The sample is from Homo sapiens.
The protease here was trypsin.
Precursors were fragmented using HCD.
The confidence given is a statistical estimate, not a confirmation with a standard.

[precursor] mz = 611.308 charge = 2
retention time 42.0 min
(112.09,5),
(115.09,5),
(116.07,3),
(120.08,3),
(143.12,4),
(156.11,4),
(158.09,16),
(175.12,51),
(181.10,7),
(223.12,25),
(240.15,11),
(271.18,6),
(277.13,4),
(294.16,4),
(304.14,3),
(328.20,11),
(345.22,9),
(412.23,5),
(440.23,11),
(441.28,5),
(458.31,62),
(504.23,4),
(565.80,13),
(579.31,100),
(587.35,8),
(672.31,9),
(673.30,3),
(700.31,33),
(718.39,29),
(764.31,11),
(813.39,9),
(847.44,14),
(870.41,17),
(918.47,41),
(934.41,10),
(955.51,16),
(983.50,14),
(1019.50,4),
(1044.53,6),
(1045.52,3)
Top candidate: M[Oxidation]RAEMELGLR
ID confidence: 0.99
From protein: Hexokinase-1 (HK1, P19367)
Residues: 491-500
Order not fixed by the main ion series: M1-R2
Marked peaks: 112.09 (R-NH3 immonium), 158.09 (y(1)-NH3), 175.12 (y(1)), 240.15 (b(2)-CH4SO), 271.18 (y(2)-NH3), 304.14 (b(2)), 328.20 (y(3)-NH3), 345.22 (y(3)), 440.23 (b(4)-CH4SO), 441.28 (y(4)-NH3), 458.31 (y(4)), 504.23 (b(4)), 579.31 (precursor-CH4SO++), 587.35 (y(5)), 700.31 (b(6)-CH4SO), 718.39 (y(6)), 764.31 (b(6)), 813.39 (b(7)-CH4SO), 847.44 (y(7)), 870.41 (b(8)-CH4SO), 918.47 (y(8)), 934.41 (b(8)), 983.50 (b(9)-CH4SO)